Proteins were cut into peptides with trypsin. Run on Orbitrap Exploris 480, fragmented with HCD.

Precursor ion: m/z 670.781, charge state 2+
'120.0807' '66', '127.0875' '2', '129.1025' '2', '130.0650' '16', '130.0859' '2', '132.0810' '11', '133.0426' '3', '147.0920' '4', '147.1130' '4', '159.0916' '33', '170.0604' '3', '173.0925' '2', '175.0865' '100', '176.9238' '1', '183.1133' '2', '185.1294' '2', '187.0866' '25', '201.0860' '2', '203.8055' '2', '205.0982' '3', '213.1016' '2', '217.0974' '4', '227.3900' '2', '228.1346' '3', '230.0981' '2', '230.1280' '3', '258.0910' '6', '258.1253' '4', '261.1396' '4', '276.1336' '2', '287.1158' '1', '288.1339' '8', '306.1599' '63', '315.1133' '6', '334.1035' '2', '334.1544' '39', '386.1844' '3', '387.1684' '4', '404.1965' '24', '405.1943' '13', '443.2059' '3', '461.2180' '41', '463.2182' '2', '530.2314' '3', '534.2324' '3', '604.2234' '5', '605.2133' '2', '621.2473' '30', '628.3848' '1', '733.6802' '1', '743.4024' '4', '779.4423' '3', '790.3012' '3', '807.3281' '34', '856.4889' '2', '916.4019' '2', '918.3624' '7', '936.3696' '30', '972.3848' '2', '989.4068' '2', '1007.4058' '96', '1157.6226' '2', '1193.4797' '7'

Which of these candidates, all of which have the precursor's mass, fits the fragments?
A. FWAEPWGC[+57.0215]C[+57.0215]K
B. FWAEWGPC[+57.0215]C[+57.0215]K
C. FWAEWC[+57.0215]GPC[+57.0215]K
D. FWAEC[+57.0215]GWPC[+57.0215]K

It is C, FWAEWC[+57.0215]GPC[+57.0215]K.

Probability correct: 99%
Annotated peaks: 147.1130 y1 | 404.1965 y3 | 461.2180 y4 | 621.2473 y5 | 807.3281 y6 | 936.3696 y7 | 1007.4058 y8 | 1193.4797 y9 | 334.1544 b2 | 405.1943 b3 | 534.2324 b4 | 129.1025 y1-H2O | 130.0859 y1-NH3 | 386.1844 y3-H2O | 387.1684 y3-NH3 | 443.2059 y4-H2O | 604.2234 y5-NH3 | 790.3012 y6-NH3 | 918.3624 y7-H2O | 306.1599 a2 | 173.0925 AE-CO internal | 201.0860 AE internal | 230.1280 WA-CO internal | 258.0910 PC[+57.0215] internal | 258.1253 WA internal | 315.1133 C[+57.0215]GP internal | 120.0807 imm. F | 133.0426 imm. C(cam) | 159.0916 imm. W